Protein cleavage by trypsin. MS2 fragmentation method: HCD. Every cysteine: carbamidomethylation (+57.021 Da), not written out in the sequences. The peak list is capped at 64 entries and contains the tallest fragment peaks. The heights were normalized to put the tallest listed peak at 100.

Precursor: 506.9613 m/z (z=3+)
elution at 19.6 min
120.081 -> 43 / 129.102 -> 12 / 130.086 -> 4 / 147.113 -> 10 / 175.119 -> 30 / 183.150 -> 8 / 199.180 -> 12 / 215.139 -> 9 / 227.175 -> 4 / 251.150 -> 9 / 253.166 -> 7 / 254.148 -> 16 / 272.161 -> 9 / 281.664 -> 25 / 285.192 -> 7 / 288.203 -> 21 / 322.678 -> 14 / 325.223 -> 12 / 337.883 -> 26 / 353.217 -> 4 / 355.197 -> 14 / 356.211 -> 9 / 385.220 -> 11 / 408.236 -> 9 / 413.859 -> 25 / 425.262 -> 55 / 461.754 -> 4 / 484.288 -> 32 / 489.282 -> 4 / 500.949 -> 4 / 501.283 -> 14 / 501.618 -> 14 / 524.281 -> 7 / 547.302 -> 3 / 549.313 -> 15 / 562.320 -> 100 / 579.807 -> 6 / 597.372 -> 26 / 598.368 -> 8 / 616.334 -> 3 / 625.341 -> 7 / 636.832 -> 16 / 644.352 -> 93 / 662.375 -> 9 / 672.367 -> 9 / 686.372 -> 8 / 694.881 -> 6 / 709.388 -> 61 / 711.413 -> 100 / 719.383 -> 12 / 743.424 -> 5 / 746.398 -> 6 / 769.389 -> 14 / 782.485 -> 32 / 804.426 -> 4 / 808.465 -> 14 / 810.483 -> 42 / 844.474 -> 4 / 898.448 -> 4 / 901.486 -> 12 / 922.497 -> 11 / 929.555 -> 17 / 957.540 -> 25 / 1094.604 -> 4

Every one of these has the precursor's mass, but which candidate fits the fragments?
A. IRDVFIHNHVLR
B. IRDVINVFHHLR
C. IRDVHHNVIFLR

B: IRDVINVFHHLR. Matched ions (b and y): 6 for A, 18 for B and 6 for C.

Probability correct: 99%
What each peak is: imm F = 120.08; y1 = 175.12; int(HL) = 251.15; b2-NH3 = 253.17; y4++ = 281.66; y2 = 288.20; y5++ = 355.20; b6++ = 356.21; b3 = 385.22; y3-NH3 = 408.24; y3 = 425.26; y7++ = 461.75; b4 = 484.29; prec-NH3+++ = 501.28; prec-NH3+++ isotope = 501.62; y4 = 562.32; b5 = 597.37; b10++ = 616.33; y10++ = 625.34; y11-NH3++ = 694.88; y5 = 709.39; b6 = 711.41; a7 = 782.49; b7 = 810.48; y7 = 922.50; b9 = 1094.60